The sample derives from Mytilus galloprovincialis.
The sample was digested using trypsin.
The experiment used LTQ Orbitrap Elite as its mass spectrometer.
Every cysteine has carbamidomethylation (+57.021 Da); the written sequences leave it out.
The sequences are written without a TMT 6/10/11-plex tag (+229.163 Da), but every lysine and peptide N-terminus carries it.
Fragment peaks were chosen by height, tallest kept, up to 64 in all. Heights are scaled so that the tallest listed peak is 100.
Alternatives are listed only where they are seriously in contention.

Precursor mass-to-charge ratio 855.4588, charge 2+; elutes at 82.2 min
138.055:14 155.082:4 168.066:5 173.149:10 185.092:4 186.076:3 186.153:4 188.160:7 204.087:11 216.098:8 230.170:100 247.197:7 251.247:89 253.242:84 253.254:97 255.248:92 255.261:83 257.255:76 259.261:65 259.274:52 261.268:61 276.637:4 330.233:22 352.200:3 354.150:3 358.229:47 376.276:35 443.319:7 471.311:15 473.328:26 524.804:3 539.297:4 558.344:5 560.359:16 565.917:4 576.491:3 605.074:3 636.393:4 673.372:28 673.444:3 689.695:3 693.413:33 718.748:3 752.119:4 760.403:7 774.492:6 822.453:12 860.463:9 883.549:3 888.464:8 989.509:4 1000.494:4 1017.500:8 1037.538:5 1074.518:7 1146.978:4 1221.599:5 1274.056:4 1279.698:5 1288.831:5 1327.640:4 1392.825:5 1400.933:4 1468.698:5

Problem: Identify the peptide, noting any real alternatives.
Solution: QLSDSQEGPYK
How sure: probable, 95%

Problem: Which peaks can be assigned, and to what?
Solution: tag ion at 230.17; a1+ at 330.23; b1+ at 358.23; y1+ at 376.28; a2+ at 443.32; b2+ at 471.31; b3+ at 558.34; y3+ at 636.39; b4+ at 673.37; y4+ at 693.41; b5+ at 760.40; y5+ at 822.45; a6+ at 860.46; b6+ at 888.46; a7+ at 989.51; b7+ at 1017.50; y7+ at 1037.54; b8+ at 1074.52; y9-H2O+ at 1221.60

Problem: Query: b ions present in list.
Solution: b1, b2, b3, b4, b5, b6, b7 and b8.